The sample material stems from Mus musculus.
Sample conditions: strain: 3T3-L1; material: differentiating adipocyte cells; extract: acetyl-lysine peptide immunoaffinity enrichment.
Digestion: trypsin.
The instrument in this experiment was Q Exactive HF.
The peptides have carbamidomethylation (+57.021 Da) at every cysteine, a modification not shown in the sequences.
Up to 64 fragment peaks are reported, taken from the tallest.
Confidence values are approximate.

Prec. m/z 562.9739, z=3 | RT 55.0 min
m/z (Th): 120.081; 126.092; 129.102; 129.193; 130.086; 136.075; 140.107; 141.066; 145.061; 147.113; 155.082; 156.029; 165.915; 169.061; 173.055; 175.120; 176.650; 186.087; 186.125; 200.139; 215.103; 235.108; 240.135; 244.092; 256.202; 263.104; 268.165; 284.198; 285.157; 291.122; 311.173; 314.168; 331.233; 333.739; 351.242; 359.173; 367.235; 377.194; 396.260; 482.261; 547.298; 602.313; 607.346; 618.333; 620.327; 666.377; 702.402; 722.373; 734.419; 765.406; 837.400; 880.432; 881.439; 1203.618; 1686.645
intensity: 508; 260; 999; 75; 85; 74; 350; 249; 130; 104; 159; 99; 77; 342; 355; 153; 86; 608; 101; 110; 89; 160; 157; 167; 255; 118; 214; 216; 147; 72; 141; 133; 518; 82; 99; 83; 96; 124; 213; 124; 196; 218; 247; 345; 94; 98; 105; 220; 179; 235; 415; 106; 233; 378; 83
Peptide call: ANVAKPGLVDDFEK[Propionyl]K
Match confidence: good, 90%
Modifications: propionylation on K14; Calculated mass: 1685.8988 Da; Mass error: +0.6 ppm; Share of listed intensity explained: 51%; Taxon: Mus musculus; Residues whose order the peaks leave open: A1-N2, A4-K5, P6-V9, F12-E13
Fragment assignments: 129.102: y1-H2O; 186.087: b2; 331.233: y2; 120.081: imm(F); 837.400: y6; 1203.618: y10; 169.061: b2-NH3; 607.346: y4; 722.373: y5; 602.313: y10++; 268.165: internal PGL; 396.260: internal VAKP; 734.419: b8-NH3; 285.157: b3; 311.173: b7-NH3++; 482.261: internal PGLVD; 147.113: y1; 367.235: internal PGLV; 130.086: y1-NH3